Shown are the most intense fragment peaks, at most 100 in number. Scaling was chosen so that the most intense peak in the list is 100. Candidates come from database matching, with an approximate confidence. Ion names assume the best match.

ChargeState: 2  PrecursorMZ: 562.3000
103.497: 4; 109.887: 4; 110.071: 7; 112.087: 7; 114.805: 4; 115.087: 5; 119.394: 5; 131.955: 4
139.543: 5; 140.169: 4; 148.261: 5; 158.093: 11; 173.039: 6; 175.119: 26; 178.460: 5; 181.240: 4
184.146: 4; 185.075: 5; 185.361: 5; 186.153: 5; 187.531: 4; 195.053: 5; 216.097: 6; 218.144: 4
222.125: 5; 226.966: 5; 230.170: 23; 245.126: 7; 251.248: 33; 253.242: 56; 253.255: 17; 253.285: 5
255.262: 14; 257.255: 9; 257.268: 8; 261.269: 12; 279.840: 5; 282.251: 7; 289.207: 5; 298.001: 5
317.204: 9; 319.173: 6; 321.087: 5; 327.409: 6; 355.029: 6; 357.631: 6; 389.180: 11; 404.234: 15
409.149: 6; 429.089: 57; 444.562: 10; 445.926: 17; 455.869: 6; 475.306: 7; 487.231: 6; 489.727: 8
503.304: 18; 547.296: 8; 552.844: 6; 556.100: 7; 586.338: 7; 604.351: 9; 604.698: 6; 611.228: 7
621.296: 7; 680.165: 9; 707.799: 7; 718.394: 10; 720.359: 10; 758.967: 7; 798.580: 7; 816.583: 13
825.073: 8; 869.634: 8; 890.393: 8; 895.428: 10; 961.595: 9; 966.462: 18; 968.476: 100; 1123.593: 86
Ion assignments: y1 +R = 175.119, y3 +GS = 319.173, y6 +TNS = 621.296, y7 +V = 720.359, b1 +(tmt)-S = 317.204, b2 +S = 404.234, b3 +V = 503.304, b4 +T = 604.351, b5 +N = 718.394, y1-NH3 = 158.093, y2-NH3 = 245.126, y4-NH3 = 389.180, b4-H2O = 586.338, a1 = 289.207, a3 = 475.306, parent = 1123.593, R-NH3 immonium = 112.087, whole tag = 230.170
Plausible peptides:
1. (tmt)-SSVTNSGSR	very high, 99%
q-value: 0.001; Protein match: VIT domain-containing protein (A0A3Q2DEC4); Location: 86-94; Observed mass: 1122.585 Da

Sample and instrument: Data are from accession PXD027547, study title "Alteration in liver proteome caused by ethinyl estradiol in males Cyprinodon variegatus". Sample species: Cyprinodon variegatus. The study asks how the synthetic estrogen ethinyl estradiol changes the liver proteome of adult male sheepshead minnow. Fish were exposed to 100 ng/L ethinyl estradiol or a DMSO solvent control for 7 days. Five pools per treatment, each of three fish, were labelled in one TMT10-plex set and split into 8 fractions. Sample conditions: run type: fraction series; material: liver; sex: male; TMT mix: 5 ethinyl estradiol 100 ng/L pools and 5 solvent control (DMSO) pools; time: 7 days exposure. Digestion: trypsin. The measurements were made on LTQ Orbitrap Elite.